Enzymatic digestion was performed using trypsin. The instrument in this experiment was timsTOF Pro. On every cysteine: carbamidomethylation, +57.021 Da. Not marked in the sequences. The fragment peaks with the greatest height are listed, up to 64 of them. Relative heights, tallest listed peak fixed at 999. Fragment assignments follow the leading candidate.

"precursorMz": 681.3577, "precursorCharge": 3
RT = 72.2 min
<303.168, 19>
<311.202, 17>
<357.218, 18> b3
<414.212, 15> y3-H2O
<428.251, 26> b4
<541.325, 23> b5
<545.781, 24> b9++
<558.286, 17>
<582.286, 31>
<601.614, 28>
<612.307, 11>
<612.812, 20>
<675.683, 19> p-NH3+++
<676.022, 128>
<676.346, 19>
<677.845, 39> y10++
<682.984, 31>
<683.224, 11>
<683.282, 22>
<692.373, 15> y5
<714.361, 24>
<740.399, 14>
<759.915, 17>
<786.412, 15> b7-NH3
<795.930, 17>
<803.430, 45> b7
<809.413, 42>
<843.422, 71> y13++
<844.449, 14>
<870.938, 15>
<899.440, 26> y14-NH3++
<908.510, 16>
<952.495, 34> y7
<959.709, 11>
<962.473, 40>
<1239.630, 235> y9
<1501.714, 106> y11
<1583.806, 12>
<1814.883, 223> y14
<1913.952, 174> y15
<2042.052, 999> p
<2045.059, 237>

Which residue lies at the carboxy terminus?
That is arginine (R).

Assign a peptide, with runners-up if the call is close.
KVEAIFDMRPYFIEQR, 99%

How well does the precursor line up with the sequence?
The calculated m/z comes out at 681.3558, for an error of +2.8 ppm.

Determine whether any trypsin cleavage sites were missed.
Missed after K1; count 1.